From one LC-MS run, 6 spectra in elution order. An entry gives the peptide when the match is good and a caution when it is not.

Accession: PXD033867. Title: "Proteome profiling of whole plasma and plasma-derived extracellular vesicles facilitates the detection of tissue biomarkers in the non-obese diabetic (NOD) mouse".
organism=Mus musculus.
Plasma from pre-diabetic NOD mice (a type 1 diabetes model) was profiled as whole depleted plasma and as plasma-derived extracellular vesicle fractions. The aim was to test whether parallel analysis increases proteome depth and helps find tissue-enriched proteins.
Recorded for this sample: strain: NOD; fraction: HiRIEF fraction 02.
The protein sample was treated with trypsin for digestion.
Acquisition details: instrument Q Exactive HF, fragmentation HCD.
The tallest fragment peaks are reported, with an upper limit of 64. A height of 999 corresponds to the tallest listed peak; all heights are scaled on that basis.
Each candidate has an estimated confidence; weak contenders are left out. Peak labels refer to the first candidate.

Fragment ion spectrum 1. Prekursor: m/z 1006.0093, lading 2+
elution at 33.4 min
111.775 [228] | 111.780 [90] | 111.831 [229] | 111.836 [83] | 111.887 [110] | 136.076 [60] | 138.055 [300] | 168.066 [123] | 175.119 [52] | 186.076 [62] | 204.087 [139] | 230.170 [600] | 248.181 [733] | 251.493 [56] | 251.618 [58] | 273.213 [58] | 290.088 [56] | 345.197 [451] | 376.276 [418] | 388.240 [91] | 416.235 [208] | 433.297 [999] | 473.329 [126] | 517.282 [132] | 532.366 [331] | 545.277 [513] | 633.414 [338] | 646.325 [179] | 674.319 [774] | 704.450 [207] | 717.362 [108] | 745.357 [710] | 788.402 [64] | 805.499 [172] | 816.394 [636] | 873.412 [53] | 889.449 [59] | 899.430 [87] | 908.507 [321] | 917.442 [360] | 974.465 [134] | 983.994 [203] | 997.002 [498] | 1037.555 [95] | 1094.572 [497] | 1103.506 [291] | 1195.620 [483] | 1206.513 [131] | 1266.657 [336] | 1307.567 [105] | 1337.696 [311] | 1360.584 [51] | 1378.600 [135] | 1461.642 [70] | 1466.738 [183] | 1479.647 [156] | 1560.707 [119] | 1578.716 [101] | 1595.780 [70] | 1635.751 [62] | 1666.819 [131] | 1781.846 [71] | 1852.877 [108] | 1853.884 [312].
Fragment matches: 376.276 (y1+), 433.297 (y2+), 532.366 (y3+), 633.414 (y4+), 704.450 (y5+), 805.499 (y6+), 908.507 (y7+), 1037.555 (y8+), 1094.572 (y9+), 1195.620 (y10+), 1266.657 (y11+), 1337.696 (y12+), 1466.738 (y13+), 1595.780 (y14+), 1666.819 (y15+), 345.197 (b1+), 416.235 (b2+), 545.277 (b3+), 674.319 (b4+), 745.357 (b5+), 816.394 (b6+), 917.442 (b7+), 974.465 (b8+), 1103.506 (b9+), 1206.513 (b10+), 1307.567 (b11+), 1378.600 (b12+), 1479.647 (b13+), 1578.716 (b14+), 1635.751 (b15+), 899.430 (b7-H2O+), 1360.584 (b12-H2O+), 1461.642 (b13-H2O+), 1560.707 (b14-H2O+), 388.240 (a2+), 517.282 (a3+), 646.325 (a4+), 717.362 (a5+), 788.402 (a6+), 889.449 (a7+), 997.002 (precursor-H2O++), 230.170 (intact tag)
Call: [TMT6plex]-DAEEAATGECTATVGK[TMT6plex] (confidence 99%)
PTMs: a TMT 6/10/11-plex tag on the N-terminus and a TMT 6/10/11-plex tag on K16 | Intensity explained: 78% | Order not shown by the fragments: none

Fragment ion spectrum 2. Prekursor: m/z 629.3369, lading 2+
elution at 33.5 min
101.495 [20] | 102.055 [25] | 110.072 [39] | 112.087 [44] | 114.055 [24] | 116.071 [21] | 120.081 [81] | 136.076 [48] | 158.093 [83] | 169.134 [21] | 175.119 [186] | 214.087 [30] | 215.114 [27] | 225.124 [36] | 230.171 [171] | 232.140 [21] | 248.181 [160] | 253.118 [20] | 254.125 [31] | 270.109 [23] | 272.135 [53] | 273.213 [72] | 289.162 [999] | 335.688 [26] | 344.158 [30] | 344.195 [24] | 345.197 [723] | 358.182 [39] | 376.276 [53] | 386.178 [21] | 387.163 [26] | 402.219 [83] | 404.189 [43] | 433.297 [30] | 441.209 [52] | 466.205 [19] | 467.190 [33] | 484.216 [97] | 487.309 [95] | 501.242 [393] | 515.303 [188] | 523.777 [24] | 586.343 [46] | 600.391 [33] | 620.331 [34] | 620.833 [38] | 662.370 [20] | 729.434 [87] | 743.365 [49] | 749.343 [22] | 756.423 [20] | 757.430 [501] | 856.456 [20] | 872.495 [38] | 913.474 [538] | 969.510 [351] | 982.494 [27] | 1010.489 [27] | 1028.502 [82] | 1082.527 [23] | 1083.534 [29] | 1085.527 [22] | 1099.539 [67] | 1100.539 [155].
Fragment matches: 175.119 (y1+), 232.140 (y2+), 289.162 (y3+), 404.189 (y4+), 501.242 (y5+), 743.365 (y7+), 856.456 (y8+), 913.474 (y9+), 345.197 (b1+), 402.219 (b2+), 515.303 (b3+), 757.430 (b5+), 969.510 (b7+), 158.093 (y1-NH3+), 215.114 (y2-NH3+), 272.135 (y3-NH3+), 386.178 (y4-H2O+), 387.163 (y4-NH3+), 484.216 (y5-NH3+), 487.309 (a3+), 729.434 (a5+), 620.331 (precursor-H2O++), 270.109 (internal PN[Deamidated]G), 102.055 (E immonium), 112.087 (R-NH3 immonium), 230.171 (intact tag), 620.833 (precursor-H2O++ 13C)
Call: [TMT6plex]-N[Deamidated]GILEPN[Deamidated]GGR (confidence 99%)
PTMs: a TMT 6/10/11-plex tag on the N-terminus, deamidation on N1 and deamidation on N7 | Intensity explained: 76% | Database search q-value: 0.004 | Order not shown by the fragments: L4-E5

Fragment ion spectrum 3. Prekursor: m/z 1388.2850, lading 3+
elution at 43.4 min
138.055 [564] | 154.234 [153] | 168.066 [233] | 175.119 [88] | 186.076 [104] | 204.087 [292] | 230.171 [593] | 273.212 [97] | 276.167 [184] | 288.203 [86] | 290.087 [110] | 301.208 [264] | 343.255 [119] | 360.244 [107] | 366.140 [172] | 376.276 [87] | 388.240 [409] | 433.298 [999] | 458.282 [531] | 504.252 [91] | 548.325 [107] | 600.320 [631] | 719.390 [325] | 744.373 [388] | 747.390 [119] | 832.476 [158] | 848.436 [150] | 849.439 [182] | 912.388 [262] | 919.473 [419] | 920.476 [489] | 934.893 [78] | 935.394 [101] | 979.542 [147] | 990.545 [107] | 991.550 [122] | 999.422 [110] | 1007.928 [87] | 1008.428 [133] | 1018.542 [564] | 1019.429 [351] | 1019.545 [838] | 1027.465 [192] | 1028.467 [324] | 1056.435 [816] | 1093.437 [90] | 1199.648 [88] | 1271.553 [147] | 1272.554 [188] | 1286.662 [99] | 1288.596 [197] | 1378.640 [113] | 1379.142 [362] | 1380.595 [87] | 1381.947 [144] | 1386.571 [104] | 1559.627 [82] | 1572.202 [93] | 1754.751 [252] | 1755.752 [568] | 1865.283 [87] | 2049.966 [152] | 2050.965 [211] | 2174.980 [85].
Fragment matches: 376.276 (y1+), 433.298 (y2+), 548.325 (y3+), 719.390 (y5+), 832.476 (y6+), 979.542 (y7+), 600.320 (y9++), 1286.662 (y10+), 2049.966 (y17+), 343.255 (b1+), 458.282 (b2+), 744.373 (b5+), 1019.429 (b7+), 934.893 (b13++), 1056.435 (b15++), 230.171 (intact tag), 935.394 (b13++ 13C), 2050.965 (y17+ 13C)
Call: [TMT6plex]-LDNGDC[Carbamidomethyl]DQFC[Carbamidomethyl]REEQN[Deamidated]SVVC[Carbamidomethyl]SC[Carbamidomethyl]ASGYFLGNDGK[TMT6plex] via the M+2 peak (confidence 60%); alternatively [TMT6plex]-LDNGDC[Carbamidomethyl]DQFC[Carbamidomethyl]REEQNSVVC[Carbamidomethyl]SC[Carbamidomethyl]ASGYFLGNDGK[TMT6plex] via the M+3 peak (confidence 15%); alternatively [TMT6plex]-LDNGDC[Carbamidomethyl]DQFC[Carbamidomethyl]REEQ[Deamidated]NSVVC[Carbamidomethyl]SC[Carbamidomethyl]ASGYFLGNDGK[TMT6plex] via the M+2 peak (confidence 10%)

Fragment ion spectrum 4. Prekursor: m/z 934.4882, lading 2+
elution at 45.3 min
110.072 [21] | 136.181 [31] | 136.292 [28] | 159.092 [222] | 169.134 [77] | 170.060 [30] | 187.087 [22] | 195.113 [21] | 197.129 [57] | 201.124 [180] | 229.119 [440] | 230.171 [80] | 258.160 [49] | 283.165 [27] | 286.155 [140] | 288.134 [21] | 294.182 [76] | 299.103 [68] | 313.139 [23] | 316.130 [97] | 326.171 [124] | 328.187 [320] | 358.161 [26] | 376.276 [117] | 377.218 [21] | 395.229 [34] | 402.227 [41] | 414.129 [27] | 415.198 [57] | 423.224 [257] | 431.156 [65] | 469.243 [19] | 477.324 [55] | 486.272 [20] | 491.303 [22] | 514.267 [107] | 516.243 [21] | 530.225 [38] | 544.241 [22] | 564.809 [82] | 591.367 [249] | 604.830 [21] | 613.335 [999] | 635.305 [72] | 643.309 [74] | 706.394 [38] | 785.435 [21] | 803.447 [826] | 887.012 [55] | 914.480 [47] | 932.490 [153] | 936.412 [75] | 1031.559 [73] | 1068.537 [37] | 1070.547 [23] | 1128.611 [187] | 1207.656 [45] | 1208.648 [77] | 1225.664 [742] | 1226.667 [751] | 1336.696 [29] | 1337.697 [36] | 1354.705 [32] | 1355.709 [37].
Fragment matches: 376.276 (y1+), 477.324 (y2+), 591.367 (y3+), 706.394 (y4+), 803.447 (y5+), 932.490 (y6+), 1031.559 (y7+), 1128.611 (y8+), 564.809 (y8++), 1225.664 (y9+), 613.335 (y9++), 1354.705 (y10+), 229.119 (b2+), 328.187 (b3+), 514.267 (b4+), 643.309 (b5+), 785.435 (y5-H2O+), 914.480 (y6-H2O+), 1207.656 (y9-H2O+), 1208.648 (y9-NH3+), 1336.696 (y10-H2O+), 201.124 (a2+), 486.272 (a4+), 169.134 (internal PV-CO), 195.113 (internal PP), 197.129 (internal PV), 258.160 (internal VW-CO), 286.155 (internal VW), 288.134 (internal WE-CO), 294.182 (internal PPV), 316.130 (internal WE), 326.171 (internal PVE), 415.198 (internal VWE), 423.224 (internal EPPV), 635.305 (internal PPVEPD), 159.092 (W immonium), 230.171 (intact tag), 1226.667 (y9+ 13C), 1337.697 (y10-H2O+ 13C), 1355.709 (y10+ 13C)
Call: DIVWEPPVEPDNTK[TMT6plex] (confidence 99%)
PTMs: a TMT 6/10/11-plex tag on K14 | Intensity explained: 90% | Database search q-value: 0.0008 | Order not shown by the fragments: D1-I2

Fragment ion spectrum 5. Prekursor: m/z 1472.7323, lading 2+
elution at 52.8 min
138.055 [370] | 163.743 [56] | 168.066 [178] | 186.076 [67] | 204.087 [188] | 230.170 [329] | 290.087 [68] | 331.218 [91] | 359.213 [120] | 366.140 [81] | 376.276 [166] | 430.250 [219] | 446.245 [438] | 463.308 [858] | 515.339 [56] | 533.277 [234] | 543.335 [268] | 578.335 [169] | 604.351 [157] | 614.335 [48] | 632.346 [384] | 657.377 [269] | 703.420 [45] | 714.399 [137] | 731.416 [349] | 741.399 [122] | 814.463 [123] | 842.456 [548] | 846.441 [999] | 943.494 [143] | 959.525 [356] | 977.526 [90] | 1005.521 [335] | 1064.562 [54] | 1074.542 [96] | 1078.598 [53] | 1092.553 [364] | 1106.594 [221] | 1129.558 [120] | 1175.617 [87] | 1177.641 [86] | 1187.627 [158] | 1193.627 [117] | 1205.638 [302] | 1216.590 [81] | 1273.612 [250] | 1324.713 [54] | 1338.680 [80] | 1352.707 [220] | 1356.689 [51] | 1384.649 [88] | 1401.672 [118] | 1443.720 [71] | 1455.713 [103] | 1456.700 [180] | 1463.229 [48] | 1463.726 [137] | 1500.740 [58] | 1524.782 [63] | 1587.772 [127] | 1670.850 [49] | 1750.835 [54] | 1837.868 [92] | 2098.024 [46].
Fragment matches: 376.276 (y1+), 463.308 (y2+), 578.335 (y3+), 741.399 (y4+), 943.494 (y6+), 1129.558 (y8+), 1216.590 (y9+), 1273.612 (y10+), 1401.672 (y11+), 1500.740 (y12+), 1587.772 (y13+), 1750.835 (y14+), 1837.868 (y15+), 2098.024 (y17+), 331.218 (b1+), 446.245 (b2+), 533.277 (b3+), 632.346 (b4+), 731.416 (b5+), 846.441 (b6+), 959.525 (b7+), 1106.594 (b8+), 1193.627 (b9+), 1356.689 (b10+), 1443.720 (b11+), 1670.850 (b13+), 1384.649 (y11-NH3+), 614.335 (b4-H2O+), 1175.617 (b9-H2O+), 1338.680 (b10-H2O+), 1524.782 (b12-H2O+), 604.351 (a4+), 703.420 (a5+), 1078.598 (a8+), 1463.229 (precursor-H2O++), 1463.726 (precursor-NH3++), 230.170 (intact tag)
Call: [TMT6plex]-TDSVVDLFSYSVQGSGETTYDSK[TMT6plex] via the M+1 peak (confidence 99%)
PTMs: a TMT 6/10/11-plex tag on the N-terminus and a TMT 6/10/11-plex tag on K23 | Intensity explained: 59% | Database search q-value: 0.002 | Order not shown by the fragments: G16-E17

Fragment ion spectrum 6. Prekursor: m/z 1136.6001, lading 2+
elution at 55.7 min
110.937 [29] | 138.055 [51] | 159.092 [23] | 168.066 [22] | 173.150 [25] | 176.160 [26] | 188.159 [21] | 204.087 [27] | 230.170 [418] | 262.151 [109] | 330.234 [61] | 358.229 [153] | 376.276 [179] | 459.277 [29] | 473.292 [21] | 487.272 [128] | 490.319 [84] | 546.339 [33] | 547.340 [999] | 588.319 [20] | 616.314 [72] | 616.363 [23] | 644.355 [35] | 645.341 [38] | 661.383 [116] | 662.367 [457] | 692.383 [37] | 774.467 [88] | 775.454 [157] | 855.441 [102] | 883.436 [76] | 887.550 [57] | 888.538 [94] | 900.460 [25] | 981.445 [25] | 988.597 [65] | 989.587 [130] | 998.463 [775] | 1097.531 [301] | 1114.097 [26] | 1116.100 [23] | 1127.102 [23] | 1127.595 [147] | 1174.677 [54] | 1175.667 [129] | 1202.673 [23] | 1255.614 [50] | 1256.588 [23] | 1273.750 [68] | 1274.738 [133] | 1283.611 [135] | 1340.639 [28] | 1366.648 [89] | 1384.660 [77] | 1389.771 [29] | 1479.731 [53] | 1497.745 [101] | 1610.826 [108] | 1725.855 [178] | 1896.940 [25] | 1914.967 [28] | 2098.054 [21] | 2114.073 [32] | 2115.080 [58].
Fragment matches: none
Call: no confident match